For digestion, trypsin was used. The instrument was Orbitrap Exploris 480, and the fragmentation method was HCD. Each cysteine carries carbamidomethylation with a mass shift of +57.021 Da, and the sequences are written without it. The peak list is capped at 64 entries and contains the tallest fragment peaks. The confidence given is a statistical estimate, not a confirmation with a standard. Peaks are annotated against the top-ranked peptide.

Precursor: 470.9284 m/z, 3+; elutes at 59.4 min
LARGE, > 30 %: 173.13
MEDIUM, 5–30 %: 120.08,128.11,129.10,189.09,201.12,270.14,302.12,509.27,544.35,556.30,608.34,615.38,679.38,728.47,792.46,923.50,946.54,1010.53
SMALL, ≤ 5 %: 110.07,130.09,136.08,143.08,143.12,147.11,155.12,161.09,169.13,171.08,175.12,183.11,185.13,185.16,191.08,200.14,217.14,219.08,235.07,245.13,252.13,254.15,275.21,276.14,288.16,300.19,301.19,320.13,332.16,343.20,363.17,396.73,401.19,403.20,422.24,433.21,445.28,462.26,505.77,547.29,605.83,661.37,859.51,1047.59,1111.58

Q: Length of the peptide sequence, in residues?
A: Number of residues: 13.

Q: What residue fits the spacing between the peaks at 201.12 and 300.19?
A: They sit 99.07 apart, and that matches valine (V) (residue mass 99.07).

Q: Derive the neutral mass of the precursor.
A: 1409.763 Da, obtained as 3 × (m/z − 1.00728).

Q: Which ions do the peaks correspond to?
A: 129.10 is y1-H2O, 130.09 is y1-NH3, 147.11 is y1, 161.09 is int TS-CO, 171.08 is int TS-H2O, 173.13 is a2, 183.11 is b2-H2O, 185.13 is int LA, 189.09 is int TS, 191.08 is int SM-CO, 201.12 is b2, 217.14 is int ML-CO, 219.08 is int SM, 235.07 is int SM(+15.99), 245.13 is int ML, 270.14 is int VTS-H2O, 275.21 is y2, 276.14 is int M(+15.99)K, 288.16 is int VTS, 300.19 is b3, 302.12 is int TSM-H2O, 320.13 is int TSM, 332.16 is int SML, 363.17 is int SM(+15.99)K, 396.73 is y7++, 403.20 is int SMLA, 422.24 is y3, 433.21 is int TSML, 445.28 is y4-CH4SO, 462.26 is y8++, 505.77 is y9++, 509.27 is y4, 544.35 is y5-CH4SO, 547.29 is y10-H2O++, 556.30 is y10++, 605.83 is y11++, 608.34 is y5, 615.38 is y6-CH4SO, 661.37 is y6-H2O, 679.38 is y6, 728.47 is y7-CH4SO, 792.46 is y7, 859.51 is y8-CH4SO, 923.50 is y8, 946.54 is y9-CH4SO, 1010.53 is y9, 1047.59 is y10-CH4SO, 1111.58 is y10

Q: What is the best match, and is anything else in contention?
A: SLVTSMLAVSM(+15.99)KK
Probability: 99%

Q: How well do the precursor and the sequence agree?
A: Theory gives m/z 470.9280; the error is then +0.8 ppm.

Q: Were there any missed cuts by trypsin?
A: Yes: after K12 (1 in all).

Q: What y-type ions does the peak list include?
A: y1, y2, y3, y4, y5, y6, y7, y8, y9, y10 and y11.

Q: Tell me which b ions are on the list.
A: b2 and b3.